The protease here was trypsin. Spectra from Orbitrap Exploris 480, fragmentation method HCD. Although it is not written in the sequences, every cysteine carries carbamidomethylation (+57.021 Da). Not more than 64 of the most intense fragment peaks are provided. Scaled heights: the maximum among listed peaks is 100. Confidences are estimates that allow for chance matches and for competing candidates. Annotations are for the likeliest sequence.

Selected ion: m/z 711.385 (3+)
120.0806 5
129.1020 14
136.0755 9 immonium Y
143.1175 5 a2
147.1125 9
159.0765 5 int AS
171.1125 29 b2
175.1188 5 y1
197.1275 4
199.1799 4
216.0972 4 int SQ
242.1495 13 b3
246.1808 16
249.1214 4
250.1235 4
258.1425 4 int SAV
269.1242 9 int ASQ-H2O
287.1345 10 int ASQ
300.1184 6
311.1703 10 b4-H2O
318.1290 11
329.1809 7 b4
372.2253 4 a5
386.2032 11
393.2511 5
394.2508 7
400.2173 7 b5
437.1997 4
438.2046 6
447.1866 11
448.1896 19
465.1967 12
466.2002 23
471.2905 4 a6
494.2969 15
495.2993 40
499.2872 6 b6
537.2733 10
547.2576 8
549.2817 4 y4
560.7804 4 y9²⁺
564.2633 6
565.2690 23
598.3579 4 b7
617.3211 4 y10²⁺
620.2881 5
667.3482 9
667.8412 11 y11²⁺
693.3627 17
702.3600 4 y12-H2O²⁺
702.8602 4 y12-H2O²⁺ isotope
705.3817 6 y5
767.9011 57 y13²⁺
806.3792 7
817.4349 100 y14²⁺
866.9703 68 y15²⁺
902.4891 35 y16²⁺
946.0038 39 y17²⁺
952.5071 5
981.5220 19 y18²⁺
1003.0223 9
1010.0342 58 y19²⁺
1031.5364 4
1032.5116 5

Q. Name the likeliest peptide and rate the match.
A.
#1 IGASAVVLSTIASQERPNYR	high

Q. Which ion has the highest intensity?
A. The ion y14²⁺ gives the peak at m/z 817.4349; it corresponds to the last 14 residues (VLSTIASQERPNYR), charge 2+.

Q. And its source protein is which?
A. Formate-dependent phosphoribosylglycinamide formyltransferase (purT_1, A0A6N2U456, Bacteroides intestinalis), residues 312 to 331; the same sequence is also encoded elsewhere (other genes: 1).